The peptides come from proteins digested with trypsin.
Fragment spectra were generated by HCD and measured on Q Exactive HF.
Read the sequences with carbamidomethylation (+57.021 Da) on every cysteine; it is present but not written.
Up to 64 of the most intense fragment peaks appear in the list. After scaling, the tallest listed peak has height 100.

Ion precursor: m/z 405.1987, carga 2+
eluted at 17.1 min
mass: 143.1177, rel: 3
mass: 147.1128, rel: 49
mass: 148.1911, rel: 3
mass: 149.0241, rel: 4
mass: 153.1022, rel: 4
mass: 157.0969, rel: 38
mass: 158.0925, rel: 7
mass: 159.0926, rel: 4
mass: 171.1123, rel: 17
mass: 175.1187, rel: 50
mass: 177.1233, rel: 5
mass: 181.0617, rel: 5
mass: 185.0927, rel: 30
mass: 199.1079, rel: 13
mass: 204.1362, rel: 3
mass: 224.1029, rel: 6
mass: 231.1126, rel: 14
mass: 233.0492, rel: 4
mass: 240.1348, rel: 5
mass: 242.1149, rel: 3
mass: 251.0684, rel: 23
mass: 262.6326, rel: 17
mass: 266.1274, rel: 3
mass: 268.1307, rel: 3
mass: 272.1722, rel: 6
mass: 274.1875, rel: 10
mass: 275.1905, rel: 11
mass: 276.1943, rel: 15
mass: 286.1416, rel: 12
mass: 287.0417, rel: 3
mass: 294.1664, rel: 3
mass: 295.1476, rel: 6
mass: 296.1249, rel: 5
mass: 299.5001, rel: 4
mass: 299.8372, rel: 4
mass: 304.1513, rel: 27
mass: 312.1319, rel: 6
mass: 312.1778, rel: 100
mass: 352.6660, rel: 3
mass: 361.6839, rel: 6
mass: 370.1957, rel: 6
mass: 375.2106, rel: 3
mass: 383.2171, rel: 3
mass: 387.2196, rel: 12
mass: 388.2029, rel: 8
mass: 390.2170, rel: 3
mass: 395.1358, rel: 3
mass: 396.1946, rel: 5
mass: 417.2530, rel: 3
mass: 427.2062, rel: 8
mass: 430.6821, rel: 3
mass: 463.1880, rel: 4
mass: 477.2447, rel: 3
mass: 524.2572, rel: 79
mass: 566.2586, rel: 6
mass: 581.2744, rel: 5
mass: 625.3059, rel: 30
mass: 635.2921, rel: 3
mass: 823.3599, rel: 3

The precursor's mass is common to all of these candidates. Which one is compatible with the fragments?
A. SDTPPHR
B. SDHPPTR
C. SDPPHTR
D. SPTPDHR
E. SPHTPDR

The answer is D. How many b and y ions does each candidate match? 3 for A, 2 for B, 2 for C, 9 for D and 4 for E.

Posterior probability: 0.99
Fragment ions: 175.1187 [y(1)], 312.1778 [y(2)], 427.2062 [y(3)], 524.2572 [y(4)], 262.6326 [y(4)^2], 625.3059 [y(5)], 361.6839 [y(6)^2], 185.0927 [b(2)], 286.1416 [b(3)], 158.0925 [y(1)-NH3], 294.1664 [y(2)-H2O], 295.1476 [y(2)-NH3], 304.1513 [y(5)-H2O^2], 268.1307 [b(3)-H2O], 157.0969 [a(2)], 396.1946 [parent-H2O^2], 171.1123 [internal-PT-CO], 199.1079 [internal-PT]